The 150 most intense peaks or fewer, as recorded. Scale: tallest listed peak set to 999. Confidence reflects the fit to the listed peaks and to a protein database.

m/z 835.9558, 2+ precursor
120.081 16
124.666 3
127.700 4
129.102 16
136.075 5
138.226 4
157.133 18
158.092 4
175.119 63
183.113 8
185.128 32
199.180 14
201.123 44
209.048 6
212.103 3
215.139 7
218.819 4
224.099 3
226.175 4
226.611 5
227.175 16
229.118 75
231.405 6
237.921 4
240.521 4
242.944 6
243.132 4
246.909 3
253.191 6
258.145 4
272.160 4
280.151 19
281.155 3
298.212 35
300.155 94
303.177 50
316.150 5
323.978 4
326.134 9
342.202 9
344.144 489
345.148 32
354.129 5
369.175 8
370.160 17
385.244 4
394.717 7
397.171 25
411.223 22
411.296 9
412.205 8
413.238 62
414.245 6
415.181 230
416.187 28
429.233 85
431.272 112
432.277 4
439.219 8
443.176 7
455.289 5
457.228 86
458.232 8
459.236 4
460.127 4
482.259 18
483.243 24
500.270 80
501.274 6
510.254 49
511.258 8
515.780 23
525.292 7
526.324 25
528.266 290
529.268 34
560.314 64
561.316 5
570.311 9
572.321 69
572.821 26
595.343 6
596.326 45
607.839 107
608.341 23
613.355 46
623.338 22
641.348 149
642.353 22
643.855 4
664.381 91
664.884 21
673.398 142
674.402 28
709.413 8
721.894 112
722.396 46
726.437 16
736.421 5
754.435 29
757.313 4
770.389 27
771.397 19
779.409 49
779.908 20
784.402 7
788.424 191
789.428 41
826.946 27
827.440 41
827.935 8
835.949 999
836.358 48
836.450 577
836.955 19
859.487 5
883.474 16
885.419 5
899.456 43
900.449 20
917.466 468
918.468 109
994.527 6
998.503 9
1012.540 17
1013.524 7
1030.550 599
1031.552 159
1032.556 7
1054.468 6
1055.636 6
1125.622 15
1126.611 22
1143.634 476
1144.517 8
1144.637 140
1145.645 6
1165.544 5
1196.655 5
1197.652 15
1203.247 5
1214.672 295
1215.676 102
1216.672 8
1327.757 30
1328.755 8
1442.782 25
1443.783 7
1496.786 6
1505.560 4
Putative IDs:
* LDDLALLEDLEKQR | 0.99
Calculated mass: 1669.8887 Da
Precursor error: +5.0 ppm
Cleavages seen: 13 of 13
Protein: Serine/threonine-protein kinase PRP4 homolog (PRP4K, Q13523)
Residues: 100-113
Species: Homo sapiens
Residues whose order the peaks leave open: none
Assigned peaks: 157.13 internal-LA-CO, 158.09 y1-NH3+, 175.12 y1+, 185.13 internal-LA, 199.18 internal-LL-CO, 201.12 a2+, 215.14 internal-LE-CO, 227.18 internal-LL, 229.12 b2+, 243.13 internal-LE, 258.15 internal-EK, 298.21 internal-LAL, 300.16 internal-DLA, 303.18 y2+, 316.15 a3+, 326.13 b3-H2O+, 344.14 b3+, 345.15 b3+ iso1, 411.30 internal-LALL, 413.24 internal-DLAL, 414.25 internal-DLAL iso1, 415.18 internal-DDLA, 416.19 internal-DDLA iso1, 429.23 a4+, 431.27 y3+, 432.28 y3+ iso1, 439.22 b4-H2O+, 457.23 b4+, 458.23 b4+ iso1, 459.24 b4+ iso2, 500.27 a5+, 501.27 a5+ iso1, 510.25 b5-H2O+, 511.26 b5-H2O+ iso1, 515.78 y8++, 528.27 b5+, 529.27 b5+ iso1, 560.31 y4+, 561.32 y4+ iso1, 572.32 y9++, 572.82 y9++ iso1, 607.84 y10++, 608.34 y10++ iso1, 613.36 a6+, 623.34 b6-H2O+, 641.35 b6+, 642.35 b6+ iso1, 664.38 y11++, 664.88 y11++ iso1, 673.40 y5+, 674.40 y5+ iso1, 721.89 y12++, 722.40 y12++ iso1, 726.44 a7+, 736.42 b7-H2O+, 754.44 b7+, 779.41 y13++, 779.91 y13++ iso1, 788.42 y6+, 789.43 y6+ iso1, 826.95 parent-H2O++, 827.44 parent-NH3++, 827.94 parent-NH3++ iso1, 835.95 parent++, 836.45 parent++ iso1, 836.96 parent++ iso2, 883.47 b8+, 899.46 y7-H2O+, 900.45 y7-NH3+, 917.47 y7+, 918.47 y7+ iso1, 998.50 b9+, 1012.54 y8-H2O+, 1013.52 y8-NH3+, 1030.55 y8+, 1031.55 y8+ iso1, 1032.56 y8+ iso2, 1125.62 y9-H2O+, 1126.61 y9-NH3+, 1143.63 y9+, 1144.64 y9+ iso1, 1145.65 y9+ iso2, 1196.66 y10-H2O+, 1197.65 y10-NH3+, 1214.67 y10+, 1215.68 y10+ iso1, 1216.67 y10+ iso2, 1327.76 y11+, 1328.76 y11+ iso1, 1442.78 y12+, 1443.78 y12+ iso1, 1496.79 b13+

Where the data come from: The sample derives from Homo sapiens. Sample conditions: strain: HEK293T; material: cells. Protein digestion was performed with trypsin. These are HCD spectra.